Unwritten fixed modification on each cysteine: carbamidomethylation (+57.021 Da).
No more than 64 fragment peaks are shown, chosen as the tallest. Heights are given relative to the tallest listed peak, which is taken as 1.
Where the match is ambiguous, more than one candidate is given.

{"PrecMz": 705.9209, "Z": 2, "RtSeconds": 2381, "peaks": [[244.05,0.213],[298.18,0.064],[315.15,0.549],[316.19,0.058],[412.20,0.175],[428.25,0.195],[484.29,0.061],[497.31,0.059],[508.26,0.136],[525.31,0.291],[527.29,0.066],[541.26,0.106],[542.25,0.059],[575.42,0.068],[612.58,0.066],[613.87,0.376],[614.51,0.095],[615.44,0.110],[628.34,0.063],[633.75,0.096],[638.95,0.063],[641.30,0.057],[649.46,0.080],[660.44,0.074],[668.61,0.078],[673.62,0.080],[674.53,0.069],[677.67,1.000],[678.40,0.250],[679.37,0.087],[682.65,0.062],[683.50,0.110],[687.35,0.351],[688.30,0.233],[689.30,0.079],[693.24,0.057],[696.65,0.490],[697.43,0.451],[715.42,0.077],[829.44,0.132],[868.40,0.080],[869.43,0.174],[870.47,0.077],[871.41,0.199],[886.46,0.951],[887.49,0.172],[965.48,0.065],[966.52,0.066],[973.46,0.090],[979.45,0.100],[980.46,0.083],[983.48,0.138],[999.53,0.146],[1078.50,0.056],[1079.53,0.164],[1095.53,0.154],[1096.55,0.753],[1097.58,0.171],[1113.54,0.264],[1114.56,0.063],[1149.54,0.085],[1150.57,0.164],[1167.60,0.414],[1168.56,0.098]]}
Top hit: AIINLGNSTVIAPK 0.50; alternatively ALINLGNSTVIAPK 0.50
The sequence fits with Ile and with Leu.
Measured neutral mass: 1409.827 Da
Assigned peaks for the first candidate:
ion	m/z
y2+	244.05
b3+	298.18
y3+	315.15
b4+	412.20
y4+	428.25
a5+	497.31
b5-NH3+	508.26
b5+	525.31
y5+	527.29
y12++	613.87
y6+	628.34
b7-H2O+	678.40
prec-H2O++	696.65
y7+	715.42
y8+	829.44
y9-H2O+	868.40
y9-NH3+	869.43
y9-NH3+ M+1	870.47
y9+	886.46
y9+ M+1	887.49
b10-H2O+	965.48
b10-NH3+	966.52
b10+	983.48
y10+	999.53
b11-H2O+	1078.50
b11-NH3+	1079.53
y11-H2O+	1095.53
b11+	1096.55
b11+ M+1	1097.58
y11+	1113.54
y11+ M+1	1114.56
b12-H2O+	1149.54
b12-NH3+	1150.57
b12+	1167.60
b12+ M+1	1168.56

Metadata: Experimental condition: run type: standard; material: synthetic tryptic peptide pool. Spectra were acquired by CID fragmentation; the instrument was Orbitrap Fusion ETD. The fragment scans are low resolution (about ±0.5 m/z). Origin: chemical peptide synthesis.